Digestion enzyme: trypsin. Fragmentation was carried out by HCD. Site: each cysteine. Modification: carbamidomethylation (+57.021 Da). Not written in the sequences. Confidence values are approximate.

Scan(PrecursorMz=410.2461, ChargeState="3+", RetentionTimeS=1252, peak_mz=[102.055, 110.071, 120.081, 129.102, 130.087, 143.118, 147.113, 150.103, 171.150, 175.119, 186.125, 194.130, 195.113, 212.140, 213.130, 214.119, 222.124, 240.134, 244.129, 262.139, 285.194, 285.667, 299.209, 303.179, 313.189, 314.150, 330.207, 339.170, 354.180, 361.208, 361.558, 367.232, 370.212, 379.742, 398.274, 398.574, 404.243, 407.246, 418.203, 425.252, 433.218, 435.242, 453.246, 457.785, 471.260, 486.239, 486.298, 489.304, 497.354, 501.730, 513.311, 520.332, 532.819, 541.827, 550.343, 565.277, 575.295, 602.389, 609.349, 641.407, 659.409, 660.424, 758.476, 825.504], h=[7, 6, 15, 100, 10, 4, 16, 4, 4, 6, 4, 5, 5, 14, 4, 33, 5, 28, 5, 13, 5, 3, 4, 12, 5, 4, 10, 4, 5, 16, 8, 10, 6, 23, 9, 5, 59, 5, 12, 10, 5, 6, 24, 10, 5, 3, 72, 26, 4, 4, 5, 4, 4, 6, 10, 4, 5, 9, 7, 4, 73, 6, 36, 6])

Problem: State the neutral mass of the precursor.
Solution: 1227.716 Da, which is the difference m/z − 1.00728 multiplied by 3.

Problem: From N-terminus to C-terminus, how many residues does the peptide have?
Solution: Residue count: 12.

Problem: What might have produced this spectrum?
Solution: [+42.0106]-SKGGVVGIKVDK (very high)

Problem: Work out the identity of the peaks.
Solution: y1 +K at 147.113 | y2 +D at 262.139 | y3 +V at 361.208 | y4 +K at 489.304 | y5 +I at 602.389 | y6 +G at 659.409 | y6²⁺ at 330.207 | y7 +V at 758.476 | y7²⁺ at 379.742 | y9²⁺ +GV at 457.785 | y10²⁺ +G at 486.298 | y11²⁺ +K at 550.343 | y11³⁺ at 367.232 | b5 at 471.260 | b6²⁺ +V at 285.667 | y1-H2O at 129.102 | y1-NH3 at 130.087 | y2-H2O at 244.129 | y11-NH3²⁺ at 541.827 | b2-H2O at 240.134 | b4-H2O at 354.180 | b5-H2O at 453.246 | a1 at 102.055 | prec-H2O³⁺ at 404.243 | int KG at 186.125 | int GGV at 214.119 | int GIK at 299.209 | int GGVV at 313.189 | int VGIK at 398.274